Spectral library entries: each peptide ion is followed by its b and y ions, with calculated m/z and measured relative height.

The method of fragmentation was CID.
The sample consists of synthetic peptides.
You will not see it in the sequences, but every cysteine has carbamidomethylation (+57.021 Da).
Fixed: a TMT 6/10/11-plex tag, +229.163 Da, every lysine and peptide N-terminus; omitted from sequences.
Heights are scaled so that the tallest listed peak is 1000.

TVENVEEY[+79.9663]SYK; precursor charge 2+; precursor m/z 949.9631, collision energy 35
331.218:70 <b1>, 376.276:150 <y1>, 430.286:70 <b2>, 539.339:60 <y2>, 559.329:170 <b3>, 626.371:70 <y3>, 673.372:180 <b4>, 735.324:20 <y9++>
772.440:200 <b5>, 869.401:190 <y4>, 901.483:1000 <b6>, 998.443:40 <y5>, 1030.525:150 <b7>, 1127.486:20 <y6>, 1226.554:100 <y7>, 1273.555:40 <b8>
1340.597:170 <y8>, 1360.587:30 <b9>, 1469.640:20 <y9>, 1523.650:40 <b10>, 1568.708:60 <y10>

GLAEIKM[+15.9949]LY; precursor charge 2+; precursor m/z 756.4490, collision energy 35
287.192:80 <b1>, 400.276:190 <b2>, 442.201:30 <y3>, 456.775:20 <y5++>, 471.313:140 <b3>, 521.296:30 <y6++>, 535.852:250 <b6++>, 556.815:30 <y7++>
600.355:410 <b4>, 609.370:250 <b7++>, 665.912:1000 <b8++>, 713.440:210 <b5>, 799.459:140 <y4>, 912.543:190 <y5>, 1041.585:120 <y6>, 1070.697:30 <b6>
1112.622:140 <y7>, 1225.706:30 <y8>

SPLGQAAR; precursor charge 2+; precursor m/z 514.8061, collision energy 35
175.119:180 <y1>, 246.156:10 <y2>, 317.193:430 <y3>, 356.709:130 <y7++>, 414.255:20 <b2>, 445.252:20 <y4>, 502.273:90 <y5>, 527.339:160 <b3>
584.361:90 <b4>, 615.357:30 <y6>, 712.419:1000 <b5>, 783.456:240 <b6>, 854.493:270 <b7>

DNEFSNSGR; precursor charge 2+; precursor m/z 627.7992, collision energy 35
217.111:10 <y4++>, 232.140:30 <y2>, 319.172:80 <y3>, 334.162:10 <y6++>, 345.197:630 <b1>, 398.683:60 <y7++>, 433.215:150 <y4>, 455.704:30 <y8++>
459.240:180 <b2>, 520.247:270 <y5>, 588.283:1000 <b3>, 667.316:680 <y6>, 735.351:510 <b4>, 796.358:250 <y7>, 822.383:360 <b5>, 910.401:740 <y8>
936.426:310 <b6>, 1023.458:180 <b7>, 1080.479:310 <b8>

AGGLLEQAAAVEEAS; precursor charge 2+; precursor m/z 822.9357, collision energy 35
301.207:130 <b1>, 306.130:20 <y3>, 358.229:60 <b2>, 435.172:150 <y4>, 528.334:30 <b4>, 534.241:80 <y5>, 641.418:100 <b5>, 676.315:50 <y7>
747.352:180 <y8>, 770.461:1000 <b6>, 875.411:40 <y9>, 898.520:90 <b7>, 969.557:170 <b8>, 1004.453:50 <y10>, 1040.594:260 <b9>, 1111.631:400 <b10>
1117.537:20 <y11>, 1210.699:720 <b11>, 1339.742:110 <b12>, 1344.664:20 <y14>, 1468.785:20 <b13>